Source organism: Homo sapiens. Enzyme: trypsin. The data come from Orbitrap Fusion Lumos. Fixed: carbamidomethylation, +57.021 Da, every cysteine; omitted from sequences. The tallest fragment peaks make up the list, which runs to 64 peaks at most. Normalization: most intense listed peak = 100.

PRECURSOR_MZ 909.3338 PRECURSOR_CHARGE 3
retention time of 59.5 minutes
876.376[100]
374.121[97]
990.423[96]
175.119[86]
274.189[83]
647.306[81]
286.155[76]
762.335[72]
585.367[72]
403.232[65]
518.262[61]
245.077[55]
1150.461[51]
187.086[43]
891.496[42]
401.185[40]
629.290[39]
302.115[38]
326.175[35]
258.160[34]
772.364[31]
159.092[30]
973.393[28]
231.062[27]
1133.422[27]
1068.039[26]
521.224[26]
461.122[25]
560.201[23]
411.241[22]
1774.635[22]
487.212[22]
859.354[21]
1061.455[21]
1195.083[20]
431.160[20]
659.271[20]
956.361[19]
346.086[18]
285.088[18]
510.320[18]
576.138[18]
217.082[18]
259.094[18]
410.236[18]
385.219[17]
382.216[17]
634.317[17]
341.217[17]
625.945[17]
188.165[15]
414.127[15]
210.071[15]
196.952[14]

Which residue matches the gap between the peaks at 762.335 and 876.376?
A gap of 114.041 fits asparagine (N), residue mass 114.043.

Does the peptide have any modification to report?
No reportable modification.

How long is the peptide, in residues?
A total of 22 residues.

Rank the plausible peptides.
VWDEEIDDDDDDNCNNDEDEVR - 99%

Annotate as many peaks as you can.
175.119	y1
274.189	y2
403.232	y3
518.262	y4
647.306	y5
762.335	y6
876.376	y7
990.423	y8
1150.461	y9
286.155	b2
401.185	b3
659.271	b5
772.364	b6
385.219	y3-H2O
629.290	y5-H2O
859.354	y7-NH3
973.393	y8-NH3
1133.422	y9-NH3
258.160	a2
217.082	internal DE-CO
231.062	internal DD
245.077	internal DE
259.094	internal EE
302.115	internal WD
374.121	internal DEE
431.160	internal WDE
461.122	internal DDDD
560.201	internal WDEE
159.092	imm(W)

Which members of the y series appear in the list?
y1, y2, y3, y4, y5, y6, y7, y8 and y9.

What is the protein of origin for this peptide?
Ermin (ERMN, Q8TAM6), residues 181 to 202.

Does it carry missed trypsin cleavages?
No.